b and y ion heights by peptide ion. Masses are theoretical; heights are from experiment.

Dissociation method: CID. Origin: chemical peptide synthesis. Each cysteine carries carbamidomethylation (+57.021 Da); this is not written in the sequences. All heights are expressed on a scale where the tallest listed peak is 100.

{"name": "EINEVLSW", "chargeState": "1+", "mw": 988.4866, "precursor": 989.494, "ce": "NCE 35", "mass": [357.18, 405.21, 486.22, 504.28, 585.29, 633.32, 698.37, 747.37, 785.40], "relInt": [4, 3, 9, 4, 50, 2, 62, 5, 100], "ion": ["b3", "y3", "b4", "y4", "b5", "y5", "b6", "y6", "b7"]}

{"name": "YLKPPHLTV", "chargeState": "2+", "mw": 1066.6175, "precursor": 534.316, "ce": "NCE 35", "mass": [219.13, 235.14, 277.15, 332.22, 368.71, 396.24, 405.25, 425.25, 452.78, 469.28, 475.78, 502.30, 566.33, 663.38, 736.41, 791.48, 849.50, 904.56, 950.55], "relInt": [10, 1, 26, 4, 9, 19, 9, 26, 3, 3, 58, 6, 3, 100, 12, 69, 19, 3, 2], "ion": ["y2", "y4 2+", "b2", "y3", "b6 2+", "y7 2+", "b3", "b7 2+", "y8 2+", "y4", "b8 2+", "b4", "y5", "y6", "b6", "y7", "b7", "y8", "b8"]}

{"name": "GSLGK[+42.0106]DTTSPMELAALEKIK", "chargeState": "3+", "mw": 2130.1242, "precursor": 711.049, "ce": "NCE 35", "mass": [315.17, 388.29, 485.27, 507.81, 517.33, 600.30, 621.86, 630.42, 665.38, 680.33, 701.35, 715.90, 766.42, 772.49, 802.39, 823.94, 908.99, 937.50, 993.02, 994.04, 1014.62, 1246.56], "relInt": [2, 2, 9, 1, 2, 4, 6, 3, 11, 2, 8, 3, 27, 3, 2, 100, 26, 75, 3, 7, 1, 1], "ion": ["b4", "y3", "b5", "y9 2+", "y4", "b6", "y11 2+", "y5", "y12 2+", "b13 2+", "b7", "y13 2+", "y14 2+", "y7", "b8", "y15 2+", "y16 2+", "y17 2+", "b19 2+", "y18 2+", "y9", "b12"]}

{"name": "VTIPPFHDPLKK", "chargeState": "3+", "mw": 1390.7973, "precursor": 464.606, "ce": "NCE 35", "mass": [201.12, 485.34, 491.28, 539.81, 596.35, 646.87], "relInt": [10, 3, 2, 87, 100, 23], "ion": ["b2", "y4", "y8 2+", "y9 2+", "y10 2+", "y11 2+"]}

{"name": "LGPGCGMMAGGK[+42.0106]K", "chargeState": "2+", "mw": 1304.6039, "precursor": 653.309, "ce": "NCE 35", "mass": [374.24, 431.26, 485.22, 491.22, 502.30, 542.24, 568.26, 596.77, 633.34, 673.28, 764.38, 804.32, 821.40, 875.36, 981.43, 1038.45, 1135.51, 1159.51], "relInt": [1, 6, 3, 1, 6, 1, 100, 22, 7, 2, 2, 2, 11, 2, 4, 3, 1, 3], "ion": ["y3", "y4", "b5", "y9 2+", "y5", "b6", "y11 2+", "y12 2+", "y6", "b7", "y7", "b8", "y8", "b9", "y9", "y10", "y11", "b12"]}

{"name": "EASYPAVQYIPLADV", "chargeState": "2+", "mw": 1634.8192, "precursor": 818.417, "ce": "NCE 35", "mass": [304.15, 417.23, 451.18, 514.29, 548.24, 619.27, 627.37, 718.34, 790.43, 846.40, 918.49, 1009.46, 1017.56, 1122.55, 1185.65, 1219.60, 1332.68, 1348.71, 1403.72], "relInt": [1, 2, 6, 100, 2, 3, 17, 33, 21, 6, 53, 9, 4, 98, 24, 1, 6, 3, 8], "ion": ["y3", "y4", "b4", "y5", "b5", "b6", "y6", "b7", "y7", "b8", "y8", "b9", "y9", "b10", "y11", "b11", "b12", "y12", "b13"]}

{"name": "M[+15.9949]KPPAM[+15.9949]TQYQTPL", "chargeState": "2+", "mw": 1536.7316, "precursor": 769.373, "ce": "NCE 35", "mass": [229.15, 276.14, 330.20, 373.19, 458.26, 459.21, 470.24, 541.28, 604.78, 621.32, 655.30, 688.32, 695.86, 703.83, 749.38, 789.36, 850.43, 917.42, 997.47, 1080.49, 1208.54, 1262.61, 1309.59], "relInt": [9, 7, 5, 2, 2, 8, 1, 3, 4, 100, 18, 4, 6, 16, 1, 2, 2, 5, 2, 5, 10, 31, 35], "ion": ["y2", "b2", "y3", "b3", "y4", "b8 2+", "b4", "b5", "b10 2+", "y5", "b11 2+", "b6", "y12 2+", "b12 2+", "y6", "b7", "y7", "b8", "y8", "b9", "b10", "y11", "b11"]}

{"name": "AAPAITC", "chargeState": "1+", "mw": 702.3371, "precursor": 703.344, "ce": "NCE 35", "mass": [240.13, 280.10, 311.17, 393.18, 424.26, 525.30, 561.27], "relInt": [2, 4, 9, 4, 33, 23, 100], "ion": ["b3", "y2", "b4", "y3", "b5", "b6", "y5"]}

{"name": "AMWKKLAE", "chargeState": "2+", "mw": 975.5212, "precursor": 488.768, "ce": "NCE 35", "mass": [148.06, 203.08, 219.10, 323.18, 332.18, 379.72, 387.73, 389.16, 415.24, 453.25, 460.28, 517.26, 588.37, 645.35, 758.44, 774.45, 829.48, 905.49], "relInt": [4, 11, 6, 3, 2, 14, 100, 6, 12, 34, 25, 1, 28, 8, 11, 57, 11, 1], "ion": ["y1", "b2", "y2", "b5 2+", "y3", "b6 2+", "y6 2+", "b3", "b7 2+", "y7 2+", "y4", "b4", "y5", "b5", "b6", "y6", "b7", "y7"]}

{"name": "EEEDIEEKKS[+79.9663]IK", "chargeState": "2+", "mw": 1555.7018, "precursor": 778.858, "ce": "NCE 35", "mass": [259.09, 260.20, 388.14, 406.72, 427.20, 471.24, 501.72, 503.16, 527.78, 555.29, 565.76, 585.29, 616.25, 649.26, 649.82, 683.39, 705.81, 714.34, 745.29, 812.43, 874.33, 941.47, 1002.43, 1054.55, 1130.52, 1169.58, 1297.52, 1298.62, 1410.60], "relInt": [5, 46, 9, 5, 38, 4, 6, 22, 48, 34, 9, 69, 28, 10, 62, 76, 60, 96, 27, 27, 36, 28, 20, 59, 100, 7, 1, 3, 8], "ion": ["b2", "y2", "b3", "y6 2+", "y3", "y7 2+", "b8 2+", "b4", "y8 2+", "y4", "b9 2+", "y9 2+", "b5", "b10 2+", "y10 2+", "y5", "b11 2+", "y11 2+", "b6", "y6", "b7", "y7", "b8", "y8", "b9", "y9", "b10", "y10", "b11"]}

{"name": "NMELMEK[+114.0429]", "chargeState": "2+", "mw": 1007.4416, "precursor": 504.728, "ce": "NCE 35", "mass": [246.09, 261.16, 317.67, 375.13, 382.19, 390.20, 447.71, 488.22, 521.24, 619.26, 634.32, 748.30, 763.37, 894.41], "relInt": [41, 64, 13, 29, 2, 44, 39, 63, 37, 30, 47, 33, 100, 5], "ion": ["b2", "y1", "y4 2+", "b3", "y5 2+", "y2", "y6 2+", "b4", "y3", "b5", "y4", "b6", "y5", "y6"]}

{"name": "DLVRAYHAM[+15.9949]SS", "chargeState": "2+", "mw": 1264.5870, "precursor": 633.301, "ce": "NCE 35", "mass": [229.12, 340.12, 411.15, 428.23, 463.75, 469.71, 484.29, 519.25, 537.26, 548.21, 555.32, 575.79, 580.78, 711.28, 718.39, 782.31, 855.45, 926.48, 938.41, 1037.48], "relInt": [1, 5, 5, 18, 45, 3, 9, 16, 100, 15, 6, 20, 20, 3, 28, 5, 49, 24, 3, 2], "ion": ["b2", "y3", "y4", "b7 2+", "b8 2+", "y8 2+", "b4", "y9 2+", "b9 2+", "y5", "b5", "y10 2+", "b10 2+", "y6", "b6", "y7", "b7", "b8", "y8", "y9"]}